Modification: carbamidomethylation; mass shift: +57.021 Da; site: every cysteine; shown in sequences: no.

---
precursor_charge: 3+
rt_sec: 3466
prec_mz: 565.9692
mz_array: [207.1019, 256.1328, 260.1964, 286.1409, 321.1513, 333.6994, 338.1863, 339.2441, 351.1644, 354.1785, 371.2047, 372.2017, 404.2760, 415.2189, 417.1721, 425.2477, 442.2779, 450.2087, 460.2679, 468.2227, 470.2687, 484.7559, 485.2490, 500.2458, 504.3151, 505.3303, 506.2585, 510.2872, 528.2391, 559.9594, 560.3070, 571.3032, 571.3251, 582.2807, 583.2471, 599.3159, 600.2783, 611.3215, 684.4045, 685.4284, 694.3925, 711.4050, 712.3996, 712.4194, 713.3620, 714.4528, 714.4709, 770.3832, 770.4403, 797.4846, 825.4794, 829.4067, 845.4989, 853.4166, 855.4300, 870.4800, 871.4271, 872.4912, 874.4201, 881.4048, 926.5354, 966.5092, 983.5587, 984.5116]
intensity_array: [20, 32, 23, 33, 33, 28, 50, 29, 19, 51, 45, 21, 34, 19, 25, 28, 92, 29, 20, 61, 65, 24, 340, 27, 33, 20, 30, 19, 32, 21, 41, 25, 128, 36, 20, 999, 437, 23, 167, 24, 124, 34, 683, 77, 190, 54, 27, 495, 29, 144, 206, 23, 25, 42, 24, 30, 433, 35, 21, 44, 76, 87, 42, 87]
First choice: VRDVEILTGLDFYR
Conf.: firm, 99%
Runners-up: nothing close
Mods: none
Chemical formula: C77H122N20O23
Calculated mass: 1694.8992 Da
Backbone bonds with an ion: 10 of 13
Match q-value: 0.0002
Assigned peaks: GLD internal at 286.1409; y2-NH3 at 321.1513; y2 at 338.1863; b3-NH3 at 354.1785; b3 at 371.2047; a4 at 442.2779; y3-NH3 at 468.2227; b4 at 470.2687; y3 at 485.2490; RDVE internal at 500.2458; parent-H2O^3 at 559.9594; parent-NH3^3 at 560.3070; b5-NH3 at 582.2807; y4-NH3 at 583.2471; b5 at 599.3159; y4 at 600.2783; a6 at 684.4045; b6-H2O at 694.3925; b6 at 712.3996; y5 at 713.3620; y6 at 770.3832; a7 at 797.4846; b7 at 825.4794; y7-H2O at 853.4166; y7 at 871.4271; b8 at 926.5354; b9-NH3 at 966.5092; b9 at 983.5587; y8 at 984.5116

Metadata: Digestion protease: trypsin. Mass spectrometer used: timsTOF Pro.